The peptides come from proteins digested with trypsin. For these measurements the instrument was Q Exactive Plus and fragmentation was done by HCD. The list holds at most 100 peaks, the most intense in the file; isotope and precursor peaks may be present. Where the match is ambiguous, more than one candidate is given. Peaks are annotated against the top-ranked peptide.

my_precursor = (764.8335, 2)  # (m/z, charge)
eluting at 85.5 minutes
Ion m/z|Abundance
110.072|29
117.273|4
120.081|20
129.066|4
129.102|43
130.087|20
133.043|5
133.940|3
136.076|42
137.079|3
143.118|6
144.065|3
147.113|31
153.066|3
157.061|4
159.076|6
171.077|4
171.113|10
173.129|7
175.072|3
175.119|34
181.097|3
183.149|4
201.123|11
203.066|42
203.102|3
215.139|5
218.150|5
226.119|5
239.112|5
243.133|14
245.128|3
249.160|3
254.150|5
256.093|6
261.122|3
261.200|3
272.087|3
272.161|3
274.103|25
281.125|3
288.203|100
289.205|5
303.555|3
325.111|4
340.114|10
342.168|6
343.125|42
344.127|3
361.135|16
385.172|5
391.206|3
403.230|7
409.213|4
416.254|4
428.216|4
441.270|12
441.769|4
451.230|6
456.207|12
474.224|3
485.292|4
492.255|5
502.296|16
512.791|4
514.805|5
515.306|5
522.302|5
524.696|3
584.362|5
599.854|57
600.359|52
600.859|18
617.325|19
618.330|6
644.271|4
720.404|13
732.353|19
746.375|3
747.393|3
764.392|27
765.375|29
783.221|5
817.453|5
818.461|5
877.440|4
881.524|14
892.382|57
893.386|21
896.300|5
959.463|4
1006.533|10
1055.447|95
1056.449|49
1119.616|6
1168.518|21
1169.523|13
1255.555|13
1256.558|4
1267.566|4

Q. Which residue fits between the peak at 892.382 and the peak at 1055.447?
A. Measured gap 163.065 versus residue mass 163.063: a match to tyrosine (Y).

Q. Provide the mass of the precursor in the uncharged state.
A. A neutral mass of 1527.652 Da follows from (m/z − 1.00728) × 2.

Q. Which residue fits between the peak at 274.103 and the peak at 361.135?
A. The separation is 87.032, consistent with serine (S) at residue mass 87.032.

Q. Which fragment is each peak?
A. 175.12 is y1 +R; 288.20 is y2 +I; 403.23 is y3 +D; 502.30 is y4 +V; 617.33 is y5 +D; 732.35 is y6 +D; 892.38 is y7 +C(+57.02); 1055.45 is y8 +Y; 1168.52 is y9 +L; 1255.56 is y10 +S; 203.07 is b2 +SD; 274.10 is b3 +A; 361.14 is b4 +S; 474.22 is b5 +L; 256.09 is b3-H2O; 343.13 is b4-H2O; 456.21 is b5-H2O; 175.07 is a2; 159.08 is AS internal; 173.13 is SL-CO internal; 201.12 is SL internal; 254.15 is ASL-H2O internal; 272.16 is ASL internal; 133.04 is imm C(cam); 136.08 is imm Y; 137.08 is imm Y 13C; 289.21 is y2 13C; 344.13 is b4-H2O 13C; 618.33 is y5 13C; 893.39 is y7 13C; 1056.45 is y8 13C; 1169.52 is y9 13C; 1256.56 is y10 13C

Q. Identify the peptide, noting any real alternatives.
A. SDASLYC(+57.02)DDVDIR (0.99)

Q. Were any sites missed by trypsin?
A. The peptide contains none.

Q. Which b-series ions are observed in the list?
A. b2, b3, b4 and b5.